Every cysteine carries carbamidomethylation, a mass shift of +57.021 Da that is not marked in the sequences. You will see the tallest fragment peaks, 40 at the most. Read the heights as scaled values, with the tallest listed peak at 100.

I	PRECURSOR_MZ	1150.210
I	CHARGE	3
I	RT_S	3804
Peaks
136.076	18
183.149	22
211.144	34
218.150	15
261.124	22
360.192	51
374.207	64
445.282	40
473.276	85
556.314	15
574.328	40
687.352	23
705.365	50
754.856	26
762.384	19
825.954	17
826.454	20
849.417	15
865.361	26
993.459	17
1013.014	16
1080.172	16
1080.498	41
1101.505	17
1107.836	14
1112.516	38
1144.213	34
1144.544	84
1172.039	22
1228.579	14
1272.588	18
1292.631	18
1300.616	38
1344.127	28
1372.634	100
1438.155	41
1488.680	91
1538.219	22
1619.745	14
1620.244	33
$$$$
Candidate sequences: {"LPYVTMGSGSLAAMAVFEDKFRPDMEEEEAK": "fairly confident"}
PTMs: none
Calculated mass: 3447.6037 Da
From protein: Proteasome subunit beta type-7 (PSMB7, Q99436)
Species: Homo sapiens
Measured neutral mass: 3447.608 Da
Residues the ladder does not order: G9-S10, A12-D19, K20-D24, M25-E29, A30-K31
Peak assignments: 218.150 is y2, 865.361 is y7, 754.856 is y12++, 1172.039 is y20++, 1228.579 is y21++, 1300.616 is y23++, 1344.127 is y24++, 1372.634 is y25++, 1438.155 is y26++, 1488.680 is y27++, 1538.219 is y28++, 1619.745 is y29++, 1112.516 is y30+++, 211.144 is b2, 374.207 is b3, 473.276 is b4, 574.328 is b5, 705.365 is b6, 762.384 is b7, 849.417 is b8, 1292.631 is b24++, 556.314 is b5-H2O, 687.352 is b6-H2O, 183.149 is a2, 445.282 is a4, 1144.213 is precursor-H2O+++, 1144.544 is precursor-NH3+++, 261.124 is internal PY, 360.192 is internal PYV, 136.076 is Y immonium, 1620.244 is y29++ isotope

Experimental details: Organism: Homo sapiens. Digest: trypsin. These are HCD spectra.